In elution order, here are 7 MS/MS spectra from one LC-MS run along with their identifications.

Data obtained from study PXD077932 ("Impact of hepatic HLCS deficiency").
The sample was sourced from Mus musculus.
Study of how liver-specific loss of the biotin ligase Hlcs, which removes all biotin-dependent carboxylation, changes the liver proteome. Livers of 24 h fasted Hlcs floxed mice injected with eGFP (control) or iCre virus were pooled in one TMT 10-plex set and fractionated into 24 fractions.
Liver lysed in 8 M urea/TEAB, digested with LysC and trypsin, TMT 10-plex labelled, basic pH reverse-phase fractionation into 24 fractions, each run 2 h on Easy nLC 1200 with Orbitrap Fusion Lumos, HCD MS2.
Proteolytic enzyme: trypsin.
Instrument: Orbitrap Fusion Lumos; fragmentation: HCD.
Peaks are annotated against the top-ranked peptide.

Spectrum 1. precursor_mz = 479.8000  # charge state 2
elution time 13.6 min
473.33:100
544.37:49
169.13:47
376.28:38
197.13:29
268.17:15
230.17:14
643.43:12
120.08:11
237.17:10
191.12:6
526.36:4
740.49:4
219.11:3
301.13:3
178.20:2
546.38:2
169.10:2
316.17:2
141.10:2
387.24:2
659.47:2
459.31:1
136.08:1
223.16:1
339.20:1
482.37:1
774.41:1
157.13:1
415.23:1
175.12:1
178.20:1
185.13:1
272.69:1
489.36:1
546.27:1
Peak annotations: 376.28: y1 | 473.33: y2 | 544.37: y3 | 643.43: y4 | 740.49: y5 | 219.11: b2 | 316.17: b3 | 415.23: b4 | 526.36: y3-18 | 191.12: a2 | 387.24: a4 | 141.10: int(AP-28) | 169.10: int(AP) | 169.13: int(PV-28) | 197.13: int(PV) | 268.17: int(APV) | 339.20: int(APVA) | 120.08: immonium F | 230.17: whole tag
Candidates:
1. FAPVAPK[TMT6plex]	0.98
Mods: a TMT 6/10/11-plex tag on K7
Chemical formula: C44[13C]4H76N9[15N]O10
Cleavages seen: 5 of 6
Taxon: Mus musculus
Order taken from the database: F1-A2

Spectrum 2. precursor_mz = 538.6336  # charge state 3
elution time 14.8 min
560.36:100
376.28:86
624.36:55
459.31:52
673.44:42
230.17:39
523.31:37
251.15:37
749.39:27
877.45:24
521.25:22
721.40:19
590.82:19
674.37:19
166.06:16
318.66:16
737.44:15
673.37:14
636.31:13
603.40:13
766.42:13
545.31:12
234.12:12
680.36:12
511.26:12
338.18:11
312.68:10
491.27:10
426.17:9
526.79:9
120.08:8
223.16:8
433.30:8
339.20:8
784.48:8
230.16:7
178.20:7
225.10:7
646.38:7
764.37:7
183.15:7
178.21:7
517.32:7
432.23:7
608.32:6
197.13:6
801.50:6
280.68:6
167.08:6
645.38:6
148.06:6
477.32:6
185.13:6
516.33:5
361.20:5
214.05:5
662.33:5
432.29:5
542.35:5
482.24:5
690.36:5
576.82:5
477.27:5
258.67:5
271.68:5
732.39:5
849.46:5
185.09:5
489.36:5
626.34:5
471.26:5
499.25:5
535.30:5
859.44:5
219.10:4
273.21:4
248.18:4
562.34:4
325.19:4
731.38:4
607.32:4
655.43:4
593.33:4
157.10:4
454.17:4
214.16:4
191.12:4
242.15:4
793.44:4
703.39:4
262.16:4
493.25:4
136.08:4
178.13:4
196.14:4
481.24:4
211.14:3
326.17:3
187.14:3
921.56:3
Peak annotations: 376.28: y1 | 523.31: y2 | 262.16: y2^2+ | 624.36: y3 | 312.68: y3^2+ | 737.44: y4 | 251.15: b2 | 338.18: b3 | 482.24: b5 | 636.31: b7 | 318.66: b7^2+ | 749.39: b8 | 877.45: b9 | 459.31: y2-64 | 230.16: y2-64^2+ | 560.36: y3-64 | 280.68: y3-64^2+ | 673.44: y4-64 | 801.50: y5-64 | 673.37: y11-18^2+ | 521.25: b6-18 | 731.38: b8-18 | 859.44: b9-18 | 223.16: a2 | 608.32: a7 | 721.40: a8 | 849.46: a9 | 325.19: int(GGPL) | 339.20: int(PLQ) | 230.17: whole tag
Candidates:
1. IHSSGGPLQITM[Oxidation]K[TMT6plex]	0.99
Mods: oxidation on M12 and a TMT 6/10/11-plex tag on K13
Chemical formula: C67[13C]4H121N18[15N]O21S
Cleavages seen: 9 of 12
Taxon: Mus musculus
Order taken from the database: I1-H2, S4-G5, G6-P7

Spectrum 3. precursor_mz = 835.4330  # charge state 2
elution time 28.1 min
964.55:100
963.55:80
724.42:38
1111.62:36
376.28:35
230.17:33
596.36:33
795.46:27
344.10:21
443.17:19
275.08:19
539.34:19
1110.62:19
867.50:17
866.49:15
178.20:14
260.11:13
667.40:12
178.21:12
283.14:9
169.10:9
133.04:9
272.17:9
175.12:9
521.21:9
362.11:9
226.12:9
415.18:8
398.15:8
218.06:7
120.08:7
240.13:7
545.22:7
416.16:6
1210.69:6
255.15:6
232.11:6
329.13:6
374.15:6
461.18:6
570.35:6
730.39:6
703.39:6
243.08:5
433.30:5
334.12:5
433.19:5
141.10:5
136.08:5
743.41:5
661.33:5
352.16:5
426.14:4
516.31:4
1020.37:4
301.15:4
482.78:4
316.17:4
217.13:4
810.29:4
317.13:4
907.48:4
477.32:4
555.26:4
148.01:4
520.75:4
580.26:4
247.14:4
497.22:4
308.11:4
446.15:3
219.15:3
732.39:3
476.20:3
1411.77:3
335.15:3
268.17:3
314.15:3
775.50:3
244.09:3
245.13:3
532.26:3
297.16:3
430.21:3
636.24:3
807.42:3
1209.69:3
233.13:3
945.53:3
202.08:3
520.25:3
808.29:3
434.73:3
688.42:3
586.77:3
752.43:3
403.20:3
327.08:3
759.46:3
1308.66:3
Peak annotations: 376.28: y1 | 539.34: y2 | 596.36: y3 | 667.40: y4 | 724.42: y5 | 795.46: y6 | 866.49: y7 | 963.55: y8 | 1110.62: y9 | 1209.69: y10 | 260.11: b2 | 317.13: b3 | 374.15: b4 | 461.18: b5 | 443.17: b5-18 | 232.11: a2 | 433.19: a5 | 202.08: int(GGS) | 240.13: int(PAA) | 275.08: int(C[Carbamidomethyl]GG) | 297.16: int(PAAG) | 301.15: int(GGSV) | 316.17: int(FPA) | 362.11: int(C[Carbamidomethyl]GGS) | 120.08: immonium F | 133.04: immonium C(cam) | 136.08: immonium Y | 230.17: whole tag
Candidates:
1. VC[Carbamidomethyl]GGSVFPAAGAGYK[TMT6plex]	0.99
Mods: carbamidomethylation on C2 and a TMT 6/10/11-plex tag on K15
Chemical formula: C72[13C]4H117N18[15N]O21S
Cleavages seen: 13 of 14
Taxon: Mus musculus
Order taken from the database: V1-C2

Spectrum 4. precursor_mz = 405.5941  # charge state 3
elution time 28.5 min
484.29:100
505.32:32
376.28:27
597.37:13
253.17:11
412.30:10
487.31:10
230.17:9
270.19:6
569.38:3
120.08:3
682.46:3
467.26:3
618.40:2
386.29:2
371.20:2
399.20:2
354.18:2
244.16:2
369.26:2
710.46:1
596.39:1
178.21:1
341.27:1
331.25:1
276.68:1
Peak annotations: 376.28: y1 | 505.32: y2 | 253.17: y2^2+ | 618.40: y3 | 270.19: b2 | 369.26: b3 | 484.29: b4 | 597.37: b5 | 710.46: b6 | 487.31: y2-18 | 244.16: y2-18^2+ | 467.26: b4-17 | 341.27: a3 | 569.38: a5 | 682.46: a6 | 371.20: int(RVD) | 230.17: whole tag
Candidates:
1. IRVDILEK[TMT6plex]	0.99
Mods: a TMT 6/10/11-plex tag on K8
Chemical formula: C52[13C]4H100N13[15N]O15
Cleavages seen: 6 of 7
Taxon: Mus musculus
Order taken from the database: I1-R2

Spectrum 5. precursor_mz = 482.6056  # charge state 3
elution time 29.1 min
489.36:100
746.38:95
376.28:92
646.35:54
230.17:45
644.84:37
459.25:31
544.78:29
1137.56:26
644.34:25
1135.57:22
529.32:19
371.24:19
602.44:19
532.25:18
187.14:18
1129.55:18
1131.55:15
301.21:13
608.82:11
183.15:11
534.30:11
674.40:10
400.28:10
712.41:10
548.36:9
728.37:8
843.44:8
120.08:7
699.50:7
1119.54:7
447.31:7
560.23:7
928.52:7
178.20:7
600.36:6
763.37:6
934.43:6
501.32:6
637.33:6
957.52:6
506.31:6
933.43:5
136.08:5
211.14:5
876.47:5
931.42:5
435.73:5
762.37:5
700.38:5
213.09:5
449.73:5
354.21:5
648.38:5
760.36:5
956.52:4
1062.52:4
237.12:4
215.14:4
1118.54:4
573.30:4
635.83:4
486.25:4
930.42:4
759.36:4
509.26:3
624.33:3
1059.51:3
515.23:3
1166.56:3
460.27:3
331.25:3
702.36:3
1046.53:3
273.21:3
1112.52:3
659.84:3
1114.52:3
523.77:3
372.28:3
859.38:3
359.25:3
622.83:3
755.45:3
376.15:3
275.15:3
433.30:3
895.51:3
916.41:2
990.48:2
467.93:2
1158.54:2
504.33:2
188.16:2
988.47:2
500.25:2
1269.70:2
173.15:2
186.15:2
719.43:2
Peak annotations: 376.28: y1 | 447.31: y2 | 548.36: y3 | 459.25: y6^2+ | 1046.53: y7 | 523.77: y7^2+ | 573.30: y8^2+ | 301.21: b1 | 400.28: b2 | 529.32: b3 | 600.36: b4 | 359.25: y1-17 | 273.21: a1 | 372.28: a2 | 501.32: a3 | 120.08: immonium F | 230.17: whole tag
Candidates:
1. [TMT6plex]-AVEAFETAK[TMT6plex] plus a sodium ion in place of a proton (+21.982 Da), site not determined	0.90
Taxon: Mus musculus

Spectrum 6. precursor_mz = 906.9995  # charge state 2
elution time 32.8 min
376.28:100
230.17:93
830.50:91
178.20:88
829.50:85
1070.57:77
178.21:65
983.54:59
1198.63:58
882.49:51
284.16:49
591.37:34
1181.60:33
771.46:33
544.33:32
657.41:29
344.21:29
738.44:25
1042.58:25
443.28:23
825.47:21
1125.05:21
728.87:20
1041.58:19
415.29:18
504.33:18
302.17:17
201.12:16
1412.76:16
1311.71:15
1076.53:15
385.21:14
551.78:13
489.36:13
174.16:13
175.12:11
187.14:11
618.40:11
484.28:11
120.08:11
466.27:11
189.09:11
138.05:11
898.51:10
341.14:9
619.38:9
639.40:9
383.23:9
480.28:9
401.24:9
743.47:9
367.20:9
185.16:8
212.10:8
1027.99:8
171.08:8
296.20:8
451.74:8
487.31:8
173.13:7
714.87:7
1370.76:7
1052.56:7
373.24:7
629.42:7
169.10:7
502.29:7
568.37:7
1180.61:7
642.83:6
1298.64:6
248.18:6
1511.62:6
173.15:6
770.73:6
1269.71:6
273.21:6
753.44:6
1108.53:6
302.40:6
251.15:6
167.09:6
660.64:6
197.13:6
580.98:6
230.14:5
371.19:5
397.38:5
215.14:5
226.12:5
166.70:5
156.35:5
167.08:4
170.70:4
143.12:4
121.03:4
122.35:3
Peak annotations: 376.28: y1 | 504.33: y2 | 591.37: y3 | 738.44: y4 | 825.47: y5 | 882.49: y6 | 983.54: y7 | 1070.57: y8 | 1198.63: y9 | 1311.71: y10 | 1412.76: y11 | 189.09: b2 | 302.17: b3 | 401.24: b4 | 502.29: b5 | 487.31: y2-17 | 1052.56: y8-18 | 1180.61: y9-18 | 1181.60: y9-17 | 171.08: b2-18 | 284.16: b3-18 | 383.23: b4-18 | 484.28: b5-18 | 373.24: a4 | 120.08: immonium F | 230.17: whole tag
Candidates:
1. TSLVTIQSTGSFSQK[TMT6plex]	0.99
Mods: a TMT 6/10/11-plex tag on K15
Chemical formula: C76[13C]4H134N19[15N]O27
Cleavages seen: 13 of 14
Taxon: Mus musculus
Order taken from the database: T1-S2

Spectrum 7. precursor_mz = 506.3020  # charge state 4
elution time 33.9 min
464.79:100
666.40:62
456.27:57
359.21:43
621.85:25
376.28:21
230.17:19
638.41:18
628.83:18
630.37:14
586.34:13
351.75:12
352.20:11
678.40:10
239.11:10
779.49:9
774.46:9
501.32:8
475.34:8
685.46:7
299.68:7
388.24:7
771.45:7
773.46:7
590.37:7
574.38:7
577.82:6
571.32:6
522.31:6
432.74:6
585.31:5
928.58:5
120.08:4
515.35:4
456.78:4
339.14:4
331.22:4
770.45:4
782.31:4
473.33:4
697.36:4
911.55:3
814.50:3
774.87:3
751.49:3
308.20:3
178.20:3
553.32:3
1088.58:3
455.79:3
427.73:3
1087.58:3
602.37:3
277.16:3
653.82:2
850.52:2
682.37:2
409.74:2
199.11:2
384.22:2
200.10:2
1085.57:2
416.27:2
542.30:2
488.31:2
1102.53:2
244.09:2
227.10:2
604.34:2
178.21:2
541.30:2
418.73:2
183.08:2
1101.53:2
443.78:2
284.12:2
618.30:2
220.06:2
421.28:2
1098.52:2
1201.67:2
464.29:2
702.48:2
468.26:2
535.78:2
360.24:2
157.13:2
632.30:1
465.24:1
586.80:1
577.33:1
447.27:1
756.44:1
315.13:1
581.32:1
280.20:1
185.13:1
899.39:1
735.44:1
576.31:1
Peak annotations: 376.28: y1 | 702.48: y4 | 351.75: y4^2+ | 416.27: y5^2+ | 928.58: y6 | 464.79: y6^2+ | 522.31: y7^2+ | 586.34: y8^2+ | 621.85: y9^2+ | 678.40: y10^2+ | 359.21: b1 | 456.27: b2 | 553.32: b3 | 666.40: b4 | 779.49: b5 | 850.52: b6 | 515.35: y2-17 | 685.46: y4-17 | 814.50: y5-17 | 911.55: y6-17 | 455.79: y6-18^2+ | 577.33: y8-18^2+ | 577.82: y8-17^2+ | 774.46: y12-18^2+ | 331.22: a1 | 638.41: a4 | 751.49: a5 | 157.13: int(LA-28) | 185.13: int(LA) | 199.11: int(PE-28) | 200.10: int(AQ) | 227.10: int(PE) | 244.09: int(QD) | 284.12: int(PEG) | 308.20: int(PPL) | 315.13: int(AQD) | 421.28: int(PPLL) | 230.17: whole tag
Candidates:
1. [TMT6plex]-EPPLLAQDPEGIRK[TMT6plex] via the M+1 peak	0.99
Mods: a TMT 6/10/11-plex tag on the N-terminus and a TMT 6/10/11-plex tag on K14
Chemical formula: C85[13C]8H155N21[15N]2O26
Cleavages seen: 11 of 13
Taxon: Mus musculus
Order taken from the database: G11-R13